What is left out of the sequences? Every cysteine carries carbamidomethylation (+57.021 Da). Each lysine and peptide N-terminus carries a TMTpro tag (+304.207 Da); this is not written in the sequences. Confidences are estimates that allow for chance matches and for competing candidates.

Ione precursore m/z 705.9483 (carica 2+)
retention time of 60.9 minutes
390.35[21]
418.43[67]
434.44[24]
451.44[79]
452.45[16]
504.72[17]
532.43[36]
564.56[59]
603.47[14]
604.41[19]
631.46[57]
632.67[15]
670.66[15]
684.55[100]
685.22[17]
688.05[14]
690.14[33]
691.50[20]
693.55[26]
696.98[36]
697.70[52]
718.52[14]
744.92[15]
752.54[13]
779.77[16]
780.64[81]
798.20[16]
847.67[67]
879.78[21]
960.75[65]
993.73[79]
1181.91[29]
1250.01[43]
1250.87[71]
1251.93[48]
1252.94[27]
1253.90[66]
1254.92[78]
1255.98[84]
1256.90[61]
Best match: INVSEIK (0.99)
Modifications: only the fixed ones
Precursor error: +5.8 ppm
Bond coverage: 6 of 6
From protein: ATP-dependent DNA helicase DDX31 (DDX31, Q9H8H2)
Protein positions: 648-654
Protein's organism: Homo sapiens
Neutral mass: 1409.882 Da
Peak annotations: 780.64 = y4 | 451.44 = y1 | 993.73 = y6 | 847.67 = b5 | 418.43 = b1 | 960.75 = b6 | 564.56 = y2 | 631.46 = b3 | 532.43 = b2 | 696.98 = parent-H2O^2+ | 693.55 = y3 | 434.44 = y1-NH3 | 879.78 = y5 | 390.35 = a1 | 452.45 = y1 iso1 | 603.47 = a3 | 718.52 = b4

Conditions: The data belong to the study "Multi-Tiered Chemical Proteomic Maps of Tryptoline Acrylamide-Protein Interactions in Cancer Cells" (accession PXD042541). Biological source: Homo sapiens. Human cancer cells treated with alkynylated stereoprobes; labelled proteins enriched and analysed by multiplexed chemoproteomic LC-MS/MS on Orbitrap Fusion/Eclipse. Conditions of this sample: strain: Ramos; material: cells. The digestion used trypsin. The experiment used CID for fragmentation. Fragment m/z values are accurate only to about 0.5.